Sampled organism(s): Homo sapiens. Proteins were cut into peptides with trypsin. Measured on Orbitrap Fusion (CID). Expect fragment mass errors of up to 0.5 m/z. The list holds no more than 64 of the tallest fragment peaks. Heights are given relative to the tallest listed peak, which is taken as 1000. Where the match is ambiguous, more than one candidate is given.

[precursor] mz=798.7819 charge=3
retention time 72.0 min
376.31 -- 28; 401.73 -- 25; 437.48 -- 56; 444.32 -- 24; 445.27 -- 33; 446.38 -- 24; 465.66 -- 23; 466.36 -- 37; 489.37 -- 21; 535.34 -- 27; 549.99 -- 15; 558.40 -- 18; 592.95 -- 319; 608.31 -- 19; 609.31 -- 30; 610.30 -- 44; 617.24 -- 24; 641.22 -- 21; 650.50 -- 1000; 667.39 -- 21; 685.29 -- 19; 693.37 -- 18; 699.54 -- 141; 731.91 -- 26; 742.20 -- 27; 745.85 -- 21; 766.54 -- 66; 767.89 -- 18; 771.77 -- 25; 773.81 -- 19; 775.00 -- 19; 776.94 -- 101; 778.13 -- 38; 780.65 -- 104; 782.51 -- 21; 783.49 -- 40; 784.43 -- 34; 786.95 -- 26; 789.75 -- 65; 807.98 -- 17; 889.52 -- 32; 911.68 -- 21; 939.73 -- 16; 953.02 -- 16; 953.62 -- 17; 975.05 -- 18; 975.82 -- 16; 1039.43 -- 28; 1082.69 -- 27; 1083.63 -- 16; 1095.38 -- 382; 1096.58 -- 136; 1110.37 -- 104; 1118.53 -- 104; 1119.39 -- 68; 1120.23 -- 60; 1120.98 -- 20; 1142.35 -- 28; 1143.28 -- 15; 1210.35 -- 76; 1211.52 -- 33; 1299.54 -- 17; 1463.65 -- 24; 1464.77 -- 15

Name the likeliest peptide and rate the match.
[+229.1629]-GAASK[+229.1629]PVDDPSMYQLK[+229.1629]
How sure: high, 99%

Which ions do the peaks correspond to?
650.50: b9++; 1095.38: y7+; 592.95: b8++; 1096.58: y7+ isotope; 780.65: y4+; 889.52: b13++; 376.31: y1+; 535.34: b7++; 617.24: y3+; 489.37: y2+

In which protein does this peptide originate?
Talin-2 (TLN2, Q9Y4G6), residues 2101 to 2116.

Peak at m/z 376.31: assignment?
m/z 376.31 corresponds to y1+, i.e. the last residue (K), charge 1+.

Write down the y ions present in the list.
y1, y2, y3, y4 and y7.